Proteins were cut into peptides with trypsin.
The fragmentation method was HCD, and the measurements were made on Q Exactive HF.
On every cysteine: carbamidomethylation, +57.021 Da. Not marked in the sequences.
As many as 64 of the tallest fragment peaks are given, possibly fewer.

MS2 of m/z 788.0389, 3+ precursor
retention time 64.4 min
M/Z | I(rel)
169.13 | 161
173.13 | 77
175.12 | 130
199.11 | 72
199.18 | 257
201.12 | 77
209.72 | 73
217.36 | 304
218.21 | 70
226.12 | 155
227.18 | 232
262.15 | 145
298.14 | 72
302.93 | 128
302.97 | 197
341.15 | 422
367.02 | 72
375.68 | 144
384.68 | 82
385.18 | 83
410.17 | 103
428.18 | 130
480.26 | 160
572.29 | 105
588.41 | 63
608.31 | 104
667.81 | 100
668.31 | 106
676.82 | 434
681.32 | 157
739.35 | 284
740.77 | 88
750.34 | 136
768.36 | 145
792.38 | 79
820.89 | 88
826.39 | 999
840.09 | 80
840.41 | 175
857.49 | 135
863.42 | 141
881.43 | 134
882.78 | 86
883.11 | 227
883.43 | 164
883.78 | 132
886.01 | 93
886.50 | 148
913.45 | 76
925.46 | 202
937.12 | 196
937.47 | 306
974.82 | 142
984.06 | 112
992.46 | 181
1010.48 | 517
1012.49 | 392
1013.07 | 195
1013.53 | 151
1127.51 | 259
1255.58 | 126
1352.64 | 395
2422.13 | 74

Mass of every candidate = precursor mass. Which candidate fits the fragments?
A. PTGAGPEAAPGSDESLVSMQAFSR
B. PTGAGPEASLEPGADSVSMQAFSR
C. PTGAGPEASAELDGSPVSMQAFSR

PTGAGPEASLEPGADSVSMQAFSR, option B. Matching the b and y ions to the spectrum gives 9 for A, 17 for B and 10 for C.

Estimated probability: 99%
Peak labels:
mz,ion
826.39,y7
1010.48,b11
676.82,y13²⁺
341.15,int PGAD
1352.64,y13
1012.49,y9
739.35,y6
1127.51,y10
925.46,y8
992.46,b11-H2O
480.26,y4
681.32,b8
226.12,int AGP
262.15,y2
768.36,b9
863.42,b10-H2O
750.34,b9-H2O
881.43,b10
175.12,y1
428.18,int PGADS
1255.58,y12
668.31,y13-NH3²⁺
608.31,y5
667.81,y13-H2O²⁺
201.12,int SL
173.13,int SL-CO
199.11,b2
298.14,int PEA